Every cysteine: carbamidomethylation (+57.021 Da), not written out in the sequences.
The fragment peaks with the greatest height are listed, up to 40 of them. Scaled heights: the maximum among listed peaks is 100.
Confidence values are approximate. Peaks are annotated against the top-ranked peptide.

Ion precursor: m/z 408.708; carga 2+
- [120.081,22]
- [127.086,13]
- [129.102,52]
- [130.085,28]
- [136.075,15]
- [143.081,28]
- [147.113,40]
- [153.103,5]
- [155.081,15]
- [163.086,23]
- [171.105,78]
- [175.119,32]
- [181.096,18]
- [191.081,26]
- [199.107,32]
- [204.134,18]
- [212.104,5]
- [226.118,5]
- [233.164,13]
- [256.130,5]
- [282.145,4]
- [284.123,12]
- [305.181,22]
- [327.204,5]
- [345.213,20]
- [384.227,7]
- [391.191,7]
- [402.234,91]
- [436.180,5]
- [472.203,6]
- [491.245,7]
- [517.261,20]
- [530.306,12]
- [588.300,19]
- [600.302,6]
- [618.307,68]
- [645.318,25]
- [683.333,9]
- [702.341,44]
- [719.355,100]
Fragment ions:
719.355	y7
402.234	y4
618.307	y6
129.102	y1-H2O
147.113	y1
199.107	b2
130.085	y1-NH3
345.213	y3
517.261	y5
181.096	b2-H2O
155.081	int GP
127.086	int GP-CO
384.227	y4-H2O
472.203	b5
600.302	y6-H2O
256.130	int GPT
327.204	y3-H2O
282.145	b3-H2O
Ranking:
1. PTTDGPTK | secure, 99%
Calculated monoisotopic mass: 815.4025 Da
Matched intensity: 55%
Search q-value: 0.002
Protein match: Collagen alpha-1(XII) chain (COL12A1, Q99715)
Protein positions: 61-68
Protein's organism: Homo sapiens
Cleavage: one end was not made by the enzyme

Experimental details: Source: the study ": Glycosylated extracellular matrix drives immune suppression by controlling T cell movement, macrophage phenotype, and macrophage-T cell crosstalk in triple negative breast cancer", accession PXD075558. The material is from Homo sapiens. Digestion protease: trypsin. The mass spectrometer used for acquisition was Q Exactive.